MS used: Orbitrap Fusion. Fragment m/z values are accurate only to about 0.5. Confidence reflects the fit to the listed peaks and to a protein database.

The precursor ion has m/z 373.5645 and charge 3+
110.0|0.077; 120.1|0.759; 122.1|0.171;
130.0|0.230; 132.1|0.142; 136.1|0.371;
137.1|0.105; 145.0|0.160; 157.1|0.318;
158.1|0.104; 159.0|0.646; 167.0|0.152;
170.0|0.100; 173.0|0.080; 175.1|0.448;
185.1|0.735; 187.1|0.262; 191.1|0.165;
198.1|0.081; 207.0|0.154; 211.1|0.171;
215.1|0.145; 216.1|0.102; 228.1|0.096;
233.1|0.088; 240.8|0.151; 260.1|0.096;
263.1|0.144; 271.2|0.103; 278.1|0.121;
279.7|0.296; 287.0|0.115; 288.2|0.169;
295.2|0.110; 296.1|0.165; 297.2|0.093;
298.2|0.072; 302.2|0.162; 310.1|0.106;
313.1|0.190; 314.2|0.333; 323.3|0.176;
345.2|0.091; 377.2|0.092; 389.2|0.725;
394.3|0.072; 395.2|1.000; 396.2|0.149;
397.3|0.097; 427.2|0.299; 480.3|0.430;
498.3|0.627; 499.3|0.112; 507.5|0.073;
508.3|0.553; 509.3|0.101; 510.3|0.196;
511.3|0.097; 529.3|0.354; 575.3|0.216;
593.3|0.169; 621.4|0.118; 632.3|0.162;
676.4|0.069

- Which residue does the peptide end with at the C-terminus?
  R (arginine).

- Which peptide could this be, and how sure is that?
    IR(+10)DLIAIER(+10): confident

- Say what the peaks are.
  y1 at 185.1, y2 at 314.2, y3 at 427.2, y4 at 498.3, b3 at 395.2, b3^2+ at 198.1, b4 at 508.3, b5 at 621.4, y2-H2O at 296.1, b2-NH3 at 263.1, b3-H2O at 377.2, b7-H2O^2+ at 394.3, b3 13C at 396.2, y4 13C at 499.3, b4 13C at 509.3